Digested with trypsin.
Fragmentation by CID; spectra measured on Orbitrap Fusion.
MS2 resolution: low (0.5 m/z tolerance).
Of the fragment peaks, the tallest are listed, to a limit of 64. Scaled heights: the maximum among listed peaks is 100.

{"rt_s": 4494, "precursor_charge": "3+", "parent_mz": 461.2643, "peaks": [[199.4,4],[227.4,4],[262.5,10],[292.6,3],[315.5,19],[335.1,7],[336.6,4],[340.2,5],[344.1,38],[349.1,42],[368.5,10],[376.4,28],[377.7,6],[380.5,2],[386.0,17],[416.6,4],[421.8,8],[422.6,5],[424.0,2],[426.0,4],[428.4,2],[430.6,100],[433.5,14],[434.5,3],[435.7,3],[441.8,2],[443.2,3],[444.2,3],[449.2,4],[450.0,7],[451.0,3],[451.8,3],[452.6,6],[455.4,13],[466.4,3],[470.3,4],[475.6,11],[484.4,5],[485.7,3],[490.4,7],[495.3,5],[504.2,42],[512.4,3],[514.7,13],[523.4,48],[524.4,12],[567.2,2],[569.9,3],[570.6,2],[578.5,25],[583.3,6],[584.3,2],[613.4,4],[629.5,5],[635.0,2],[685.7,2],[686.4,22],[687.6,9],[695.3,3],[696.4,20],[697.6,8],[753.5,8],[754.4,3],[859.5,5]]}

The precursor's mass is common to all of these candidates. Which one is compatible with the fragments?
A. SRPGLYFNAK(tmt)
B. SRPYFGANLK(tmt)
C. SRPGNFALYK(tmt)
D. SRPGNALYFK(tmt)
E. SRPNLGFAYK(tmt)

Option D, SRPGNALYFK(tmt).

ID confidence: near certain, 99%
Assigned peaks: {"262.5": "y2++", "344.1": "y3++", "349.1": "b7++", "376.4": "y1", "430.6": "b8++", "455.4": "p-H2O+++", "504.2": "b9++", "512.4": "b5", "523.4": "y2", "524.4": "y2 13C", "569.9": "y8++", "583.3": "b6", "584.3": "b6 13C", "686.4": "y3", "687.6": "y3 13C", "696.4": "b7", "697.6": "b7 13C", "859.5": "b8"}